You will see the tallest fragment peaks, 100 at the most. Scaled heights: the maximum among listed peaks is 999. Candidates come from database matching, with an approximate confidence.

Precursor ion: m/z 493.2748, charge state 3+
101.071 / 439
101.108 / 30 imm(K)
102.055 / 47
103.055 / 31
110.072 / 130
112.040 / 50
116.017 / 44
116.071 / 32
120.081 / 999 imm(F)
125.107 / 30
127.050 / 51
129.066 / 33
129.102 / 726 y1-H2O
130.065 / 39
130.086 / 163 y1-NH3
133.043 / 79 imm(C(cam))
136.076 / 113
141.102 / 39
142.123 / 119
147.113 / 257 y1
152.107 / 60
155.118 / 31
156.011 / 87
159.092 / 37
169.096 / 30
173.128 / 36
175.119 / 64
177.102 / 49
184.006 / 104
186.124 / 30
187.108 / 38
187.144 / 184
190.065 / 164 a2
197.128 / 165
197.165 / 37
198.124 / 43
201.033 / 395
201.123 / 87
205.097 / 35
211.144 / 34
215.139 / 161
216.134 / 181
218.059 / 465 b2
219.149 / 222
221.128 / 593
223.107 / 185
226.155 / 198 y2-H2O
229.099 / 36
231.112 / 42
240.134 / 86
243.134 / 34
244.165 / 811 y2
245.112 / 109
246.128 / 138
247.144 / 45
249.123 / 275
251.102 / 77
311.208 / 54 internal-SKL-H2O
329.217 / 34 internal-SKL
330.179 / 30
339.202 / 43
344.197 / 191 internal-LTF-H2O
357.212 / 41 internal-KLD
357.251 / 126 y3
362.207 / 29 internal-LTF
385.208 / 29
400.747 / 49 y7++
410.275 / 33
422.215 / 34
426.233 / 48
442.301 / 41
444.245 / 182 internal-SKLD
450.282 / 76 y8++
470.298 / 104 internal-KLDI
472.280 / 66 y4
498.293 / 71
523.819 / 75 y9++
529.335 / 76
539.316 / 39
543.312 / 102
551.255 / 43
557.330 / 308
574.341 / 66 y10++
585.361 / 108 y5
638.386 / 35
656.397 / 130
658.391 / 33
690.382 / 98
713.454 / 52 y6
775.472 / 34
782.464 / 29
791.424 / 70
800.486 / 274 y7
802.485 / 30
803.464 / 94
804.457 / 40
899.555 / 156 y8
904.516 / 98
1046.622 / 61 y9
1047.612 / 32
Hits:
- GC[Carbamidomethyl]LTFVSKLDIPK	very strong, 99%
Elemental formula: C67H112N16O19S
Theoretical neutral mass: 1476.8010 Da
Precursor mass error: +1.0 ppm
Matched intensity: 46%
Cleavages seen: 11 of 12
Protein's organism: Homo sapiens

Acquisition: Species sampled: Homo sapiens. Conditions of this sample: material: fibroblast cells; treatment: interleukin 1-beta; extract: nuclear protein fraction; method: data-dependent LC-MS/MS, Q Exactive, label-free. Enzymatic digestion was performed using trypsin. How were the ions fragmented? By HCD.